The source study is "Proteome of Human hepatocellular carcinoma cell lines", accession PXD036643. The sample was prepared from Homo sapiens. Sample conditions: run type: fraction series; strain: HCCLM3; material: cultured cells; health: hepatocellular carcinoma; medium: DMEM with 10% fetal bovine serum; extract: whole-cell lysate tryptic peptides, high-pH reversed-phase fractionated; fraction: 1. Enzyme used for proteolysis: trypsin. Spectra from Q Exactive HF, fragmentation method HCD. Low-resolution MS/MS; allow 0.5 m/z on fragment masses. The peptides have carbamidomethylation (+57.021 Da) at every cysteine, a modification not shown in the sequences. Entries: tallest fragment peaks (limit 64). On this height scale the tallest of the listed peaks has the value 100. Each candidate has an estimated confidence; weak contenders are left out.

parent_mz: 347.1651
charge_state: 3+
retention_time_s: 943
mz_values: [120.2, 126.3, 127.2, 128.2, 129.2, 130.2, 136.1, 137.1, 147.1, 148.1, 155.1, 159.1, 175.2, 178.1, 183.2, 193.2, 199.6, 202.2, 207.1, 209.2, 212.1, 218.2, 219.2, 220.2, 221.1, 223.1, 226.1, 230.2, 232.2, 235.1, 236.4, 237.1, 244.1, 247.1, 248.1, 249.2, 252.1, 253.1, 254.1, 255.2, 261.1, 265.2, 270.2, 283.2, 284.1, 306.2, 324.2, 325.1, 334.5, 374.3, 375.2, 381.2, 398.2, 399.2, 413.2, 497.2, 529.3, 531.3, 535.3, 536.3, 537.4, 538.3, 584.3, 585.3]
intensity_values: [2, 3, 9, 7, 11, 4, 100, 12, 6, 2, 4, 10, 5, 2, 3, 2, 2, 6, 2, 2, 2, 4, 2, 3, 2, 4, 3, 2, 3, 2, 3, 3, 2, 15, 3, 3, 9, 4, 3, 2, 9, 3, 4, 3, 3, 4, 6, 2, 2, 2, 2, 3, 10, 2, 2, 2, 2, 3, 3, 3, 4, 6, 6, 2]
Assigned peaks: 147.1 = y1 +K, 261.1 = y2 +N, 398.2 = y3 +H, 497.2 = y4 +V, 584.3 = y5 +S, 129.2 = y1-H2O, 265.2 = a2, 136.1 = imm Y, 399.2 = y3 M+1, 585.3 = y5 M+1
Candidate: EYYSVHNK
How sure: near certain, 99%
Close rivals: none
Chemical formula: C47H66N12O15
Explained intensity: 42%
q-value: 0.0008
Species: Homo sapiens
Precursor neutral mass: 1038.473 Da